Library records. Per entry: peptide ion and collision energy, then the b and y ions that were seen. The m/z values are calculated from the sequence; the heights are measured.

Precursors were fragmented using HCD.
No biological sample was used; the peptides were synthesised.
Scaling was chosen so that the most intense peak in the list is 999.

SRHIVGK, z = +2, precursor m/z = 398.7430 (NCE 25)
<peaks>
Peak: 147.1128 / 243 [y1]
Peak: 204.1343 / 850 [y2]
Peak: 244.1404 / 78 [b2]
Peak: 247.6453 / 79 [b4++]
Peak: 297.1795 / 76 [b5++]
Peak: 303.2027 / 314 [y3]
Peak: 325.6903 / 60 [b6++]
Peak: 355.2270 / 22 [y6++]
Peak: 381.1993 / 219 [b3]
Peak: 416.2867 / 48 [y4]
Peak: 494.2834 / 505 [b4]
Peak: 553.3456 / 83 [y5]
Peak: 593.3518 / 999 [b5]
Peak: 650.3733 / 390 [b6]
</peaks>

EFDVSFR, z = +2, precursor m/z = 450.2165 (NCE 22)
<peaks>
Peak: 175.1190 / 40 [y1]
Peak: 254.6475 / 13 [y4++]
Peak: 277.1183 / 38 [b2]
Peak: 312.1610 / 26 [y5++]
Peak: 322.1874 / 124 [y2]
Peak: 385.6952 / 21 [y6++]
Peak: 392.1452 / 18 [b3]
Peak: 409.2194 / 999 [y3]
Peak: 508.2878 / 174 [y4]
Peak: 623.3148 / 330 [y5]
Peak: 770.3832 / 12 [y6]
</peaks>

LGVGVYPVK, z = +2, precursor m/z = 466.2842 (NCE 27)
<peaks>
Peak: 147.1128 / 73 [y1]
Peak: 171.1128 / 250 [b2]
Peak: 246.1812 / 19 [y2]
Peak: 270.1812 / 70 [b3]
Peak: 303.1865 / 6 [y5++]
Peak: 327.2027 / 45 [b4]
Peak: 331.6972 / 2 [y6++]
Peak: 343.2340 / 394 [y3]
Peak: 381.2314 / 141 [y7++]
Peak: 409.7422 / 3 [y8++]
Peak: 426.2711 / 19 [b5]
Peak: 506.2973 / 233 [y4]
Peak: 589.3344 / 14 [b6]
Peak: 605.3657 / 107 [y5]
Peak: 662.3872 / 999 [y6]
Peak: 686.3872 / 5 [b7]
Peak: 761.4556 / 276 [y7]
Peak: 785.4556 / 6 [b8]
Peak: 818.4771 / 668 [y8]
</peaks>

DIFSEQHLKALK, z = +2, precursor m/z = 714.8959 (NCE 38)
<peaks>
Peak: 147.1128 / 746 [y1]
Peak: 229.1183 / 999 [b2]
Peak: 260.1969 / 484 [y2]
Peak: 331.2340 / 413 [y3]
Peak: 376.1867 / 228 [b3]
Peak: 459.3289 / 424 [y4]
Peak: 463.2187 / 40 [b4]
Peak: 527.3062 / 115 [y9++]
Peak: 572.4130 / 233 [y5]
Peak: 600.8404 / 149 [y10++]
Peak: 709.4719 / 278 [y6]
Peak: 837.5305 / 118 [y7]
Peak: 857.3788 / 244 [b7]
Peak: 966.5731 / 117 [y8]
Peak: 970.4629 / 104 [b8]
Peak: 1053.6051 / 242 [y9]
Peak: 1098.5579 / 51 [b9]
Peak: 1169.5950 / 41 [b10]
Peak: 1200.6736 / 162 [y10]
</peaks>

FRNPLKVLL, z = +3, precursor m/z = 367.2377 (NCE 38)
<peaks>
Peak: 132.1019 / 319 [y1]
Peak: 209.6135 / 18 [b3++]
Peak: 245.1860 / 92 [y2]
Peak: 258.1399 / 14 [b4++]
Peak: 293.2203 / 36 [y5++]
Peak: 304.1768 / 403 [b2]
Peak: 341.7467 / 9 [y6++]
Peak: 418.2197 / 999 [b3]
Peak: 428.2636 / 92 [b7++]
Peak: 472.3493 / 77 [y4]
Peak: 515.2725 / 48 [b4]
Peak: 628.3566 / 290 [b5]
Peak: 756.4515 / 196 [b6]
</peaks>